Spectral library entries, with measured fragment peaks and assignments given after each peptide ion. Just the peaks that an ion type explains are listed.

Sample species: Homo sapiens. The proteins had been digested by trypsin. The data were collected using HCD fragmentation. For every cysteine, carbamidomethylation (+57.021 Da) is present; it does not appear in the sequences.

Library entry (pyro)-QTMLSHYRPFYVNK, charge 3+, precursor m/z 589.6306
[104.053]=688 Imm-M
[110.072]=322 Imm-H
[120.081]=180 Imm-F
[129.102]=1000 y1-H2O
[130.086]=380 y1-NH3
[136.076]=338 Imm-Y
[147.113]=425 y1
[201.124]=109 internal LS
[225.098]=180 internal SH
[244.130]=199 y2-NH3
[261.156]=450 y2
[273.135]=253 internal HY-CO
[301.130]=97 internal HY
[326.117]=225 b3-H2O
[344.128]=308 b3
[360.225]=100 y3
[500.736]=124 b8^2
[543.790]=204 y8^2
[612.320]=318 y9^2
[622.798]=441 b10^2
[647.323]=123 y10-NH3^2
[647.825]=132 y10-NH3^2 M+1
[655.835]=718 y10^2
[704.329]=582 b11^2
[712.378]=271 y11^2
[753.864]=145 b12^2
[767.409]=112 y6
[777.896]=111 y12^2
[1086.574]=121 y8
Assignment confidence: 0.99

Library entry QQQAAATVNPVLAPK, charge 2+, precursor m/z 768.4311
[101.072]=329 a1
[129.103]=371 y1-H2O
[130.087]=69 y1-NH3
[147.113]=284 y1
[169.097]=212 internal AP
[169.134]=113 internal PV-CO
[185.165]=202 internal VL-CO
[197.129]=69 internal PV
[212.103]=159 internal NP
[213.160]=122 internal VL
[226.155]=69 y2-H2O
[239.114]=272 b2-H2O
[240.098]=548 b2-NH3
[244.166]=668 y2
[257.125]=374 b2
[282.181]=841 internal LAP
[315.203]=415 y3
[367.173]=133 b3-H2O
[368.157]=1000 b3-NH3
[381.250]=152 internal PVLA
[385.183]=162 b3
[428.287]=144 y4
[438.210]=134 b4-H2O
[439.194]=718 b4-NH3
[509.247]=67 b5-H2O
[510.231]=319 b5-NH3
[624.412]=257 y6
[738.450]=281 y7
[759.426]=711 p-H2O^2
[837.516]=177 y8
[894.441]=180 b9-H2O
[938.568]=318 y9
[1009.604]=559 y10
[1080.643]=533 y11
[1151.678]=397 y12
[1274.689]=121 b13-H2O
[1279.736]=263 y13
Assignment confidence: 0.99

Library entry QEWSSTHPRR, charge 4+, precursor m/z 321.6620
[101.072]=279 a1
[102.055]=105 Imm-E
[110.072]=735 Imm-H
[112.087]=148 Imm-R-NH3
[159.092]=1000 Imm-W
[161.092]=234 internal ST-CO
[175.119]=805 y1
[189.087]=227 internal ST
[214.641]=306 y3^2
[239.114]=158 internal TH
[240.098]=219 b2-H2O
[241.083]=118 b2-NH3
[254.162]=139 internal PR
[274.657]=132 y4-NH3^2
[283.170]=310 y4^2
[333.694]=443 y5^2
[368.697]=121 y6-NH3^2
[377.210]=876 y6^2
[411.246]=434 y3-NH3
[411.721]=163 y7-H2O^2
[412.217]=95 y7-NH3^2
[420.726]=903 y7^2
[428.273]=449 y3
Assignment confidence: 0.99